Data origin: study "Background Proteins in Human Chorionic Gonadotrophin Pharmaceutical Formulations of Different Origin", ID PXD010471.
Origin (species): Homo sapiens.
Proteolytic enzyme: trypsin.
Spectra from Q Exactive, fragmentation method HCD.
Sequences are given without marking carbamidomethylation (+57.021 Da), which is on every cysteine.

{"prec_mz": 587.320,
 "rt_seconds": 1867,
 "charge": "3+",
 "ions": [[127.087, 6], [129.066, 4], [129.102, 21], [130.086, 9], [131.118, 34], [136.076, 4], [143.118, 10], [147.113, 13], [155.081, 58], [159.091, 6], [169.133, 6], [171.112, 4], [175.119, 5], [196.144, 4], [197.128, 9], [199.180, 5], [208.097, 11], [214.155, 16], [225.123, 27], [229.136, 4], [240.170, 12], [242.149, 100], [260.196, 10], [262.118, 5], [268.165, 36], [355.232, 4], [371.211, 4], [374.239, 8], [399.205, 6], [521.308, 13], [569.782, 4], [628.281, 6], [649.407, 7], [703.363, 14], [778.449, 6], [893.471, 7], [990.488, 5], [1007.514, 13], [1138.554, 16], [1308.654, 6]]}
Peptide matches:
* IQIPGIMNDEKFNLK: 99%
Molecular formula: C79H130N20O23S
Calculated monoisotopic mass: 1758.9338 Da
Order not shown by the fragments: I1-Q2, G5-I6
Fragment annotation: y1 +K at 147.113, y2 +L at 260.196, y3 +N at 374.239, y4 +F at 521.308, y5 +K at 649.407, y6 +E at 778.449, y7 +D at 893.471, y8 +N at 1007.514, y9 +M at 1138.554, y9++ at 569.782, y11 +GI at 1308.654, y12++ +P at 703.363, b2 +IQ at 242.149, b3 +I at 355.232, y1-H2O at 129.102, y1-NH3 at 130.086, y8-NH3 at 990.488, b2-NH3 at 225.123, a2 at 214.155, PG-CO internal at 127.087, GI-CO internal at 143.118, PG internal at 155.081, GI internal at 171.112, FN internal at 262.118, IPG internal at 268.165, PGIM internal at 399.205